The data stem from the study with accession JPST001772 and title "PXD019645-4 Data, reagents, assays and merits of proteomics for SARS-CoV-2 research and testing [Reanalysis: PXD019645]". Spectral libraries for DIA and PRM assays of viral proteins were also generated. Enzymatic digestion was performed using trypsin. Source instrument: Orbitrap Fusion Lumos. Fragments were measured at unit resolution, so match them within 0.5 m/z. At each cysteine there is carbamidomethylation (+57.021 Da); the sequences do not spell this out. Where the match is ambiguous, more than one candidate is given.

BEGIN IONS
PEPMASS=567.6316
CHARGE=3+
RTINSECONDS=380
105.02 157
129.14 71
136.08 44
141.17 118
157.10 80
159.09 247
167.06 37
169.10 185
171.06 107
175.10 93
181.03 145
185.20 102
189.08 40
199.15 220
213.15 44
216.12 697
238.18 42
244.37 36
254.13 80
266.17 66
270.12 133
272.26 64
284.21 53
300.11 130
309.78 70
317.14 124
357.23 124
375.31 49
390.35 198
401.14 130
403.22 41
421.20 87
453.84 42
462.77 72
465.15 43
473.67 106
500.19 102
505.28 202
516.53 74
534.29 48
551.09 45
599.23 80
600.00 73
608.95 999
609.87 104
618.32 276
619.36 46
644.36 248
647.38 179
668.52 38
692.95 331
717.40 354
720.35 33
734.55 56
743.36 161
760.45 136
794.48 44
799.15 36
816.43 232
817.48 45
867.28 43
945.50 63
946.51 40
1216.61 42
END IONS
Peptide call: SQTPAPSSEVVLDSKR (almost certain, 99%)
Calculated monoisotopic mass: 1699.8741 Da
Stretches of unproven order: S1-Q2, P6-S8, S14-K15
Peak annotations:
157.10	y1-H2O
159.09	b3²⁺
175.10	y1
199.15	b2-NH3
216.12	b2
300.11	b3-NH3
317.14	b3
390.35	y3
473.67	y8²⁺
505.28	y4
599.23	b12²⁺
608.95	y11²⁺
618.32	y5
619.36	y5 M+1
644.36	y12²⁺
647.38	b13-H2O²⁺
692.95	y13²⁺
717.40	y6
734.55	y14-H2O²⁺
743.36	y14²⁺
816.43	y7
817.48	y7 M+1
867.28	b9-H2O
945.50	y8
946.51	y8 M+1
1216.61	y11